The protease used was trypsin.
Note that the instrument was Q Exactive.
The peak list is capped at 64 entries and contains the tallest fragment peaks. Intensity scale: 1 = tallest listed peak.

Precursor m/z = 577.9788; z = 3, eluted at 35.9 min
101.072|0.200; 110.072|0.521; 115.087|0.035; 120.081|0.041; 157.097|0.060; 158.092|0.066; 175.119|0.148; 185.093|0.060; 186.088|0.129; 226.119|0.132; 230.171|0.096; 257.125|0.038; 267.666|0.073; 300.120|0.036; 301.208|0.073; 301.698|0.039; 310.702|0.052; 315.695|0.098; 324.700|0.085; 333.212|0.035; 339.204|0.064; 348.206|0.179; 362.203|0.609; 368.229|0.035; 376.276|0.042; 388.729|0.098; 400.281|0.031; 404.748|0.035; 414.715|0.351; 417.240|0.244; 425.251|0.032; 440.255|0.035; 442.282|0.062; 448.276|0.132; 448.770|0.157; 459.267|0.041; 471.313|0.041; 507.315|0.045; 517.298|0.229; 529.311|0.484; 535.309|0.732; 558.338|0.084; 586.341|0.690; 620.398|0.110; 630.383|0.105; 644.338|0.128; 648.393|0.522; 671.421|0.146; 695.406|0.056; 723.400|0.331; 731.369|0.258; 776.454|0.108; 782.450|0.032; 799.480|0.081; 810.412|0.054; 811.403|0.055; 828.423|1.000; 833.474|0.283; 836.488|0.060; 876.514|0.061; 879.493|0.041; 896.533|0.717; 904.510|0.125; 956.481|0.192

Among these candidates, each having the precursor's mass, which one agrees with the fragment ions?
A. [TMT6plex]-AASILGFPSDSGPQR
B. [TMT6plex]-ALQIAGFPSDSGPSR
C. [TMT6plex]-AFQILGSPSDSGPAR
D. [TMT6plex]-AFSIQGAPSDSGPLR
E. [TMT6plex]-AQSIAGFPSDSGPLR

D
Totals of matched b and y ions: 3 for A, 2 for B, 3 for C, 15 for D and 9 for E.

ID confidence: high, 99%
Interpreted peaks:
  101.072 Imm-Q
  120.081 Imm-F
  157.097 internal PS-CO
  158.092 y1-NH3
  175.119 y1
  185.093 internal PS
  186.088 internal QG
  226.119 internal GAP
  230.171 intact tag
  257.125 internal QGA
  300.120 internal PSD
  301.208 b1
  368.229 y3-NH3
  414.715 y8²⁺
  425.251 y4-NH3
  442.282 y4
  448.276 b2
  507.315 a3
  517.298 b3-H2O
  529.311 y5
  535.309 b3
  620.398 a4
  630.383 b4-H2O
  644.338 y6
  648.393 b4
  731.369 y7
  776.454 b5
  810.412 y8-H2O
  811.403 y8-NH3
  828.423 y8
  833.474 b6
  876.514 a7
  904.510 b7
  956.481 y10